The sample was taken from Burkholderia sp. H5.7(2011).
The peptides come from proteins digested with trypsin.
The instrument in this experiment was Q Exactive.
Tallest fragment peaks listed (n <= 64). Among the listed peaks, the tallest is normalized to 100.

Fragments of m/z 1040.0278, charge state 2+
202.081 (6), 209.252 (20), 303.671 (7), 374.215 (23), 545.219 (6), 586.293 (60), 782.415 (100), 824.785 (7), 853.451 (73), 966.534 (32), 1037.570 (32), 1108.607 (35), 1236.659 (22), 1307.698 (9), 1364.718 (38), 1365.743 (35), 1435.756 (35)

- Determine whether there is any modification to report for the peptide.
  The answer is no.

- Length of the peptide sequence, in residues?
  22 residues in total.

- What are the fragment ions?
  782.42: y8+; 853.45: y9+; 966.53: y10+; 1037.57: y11+; 1108.61: y12+; 1236.66: y13+; 1307.70: y14+; 1364.72: y15+; 1435.76: y16+; 202.08: b2+; 545.22: b5+

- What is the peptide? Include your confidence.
  NSIDDVAGAQAALAPAPVGDAR (secure)

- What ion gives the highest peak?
  m/z 782.415 represents y8+, namely the last 8 residues (PAPVGDAR), charge 1+.

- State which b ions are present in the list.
  b2 and b5.

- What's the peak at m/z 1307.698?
  Assignment for m/z 1307.698: y14+, i.e. the last 14 residues (AQAALAPAPVGDAR), charge 1+.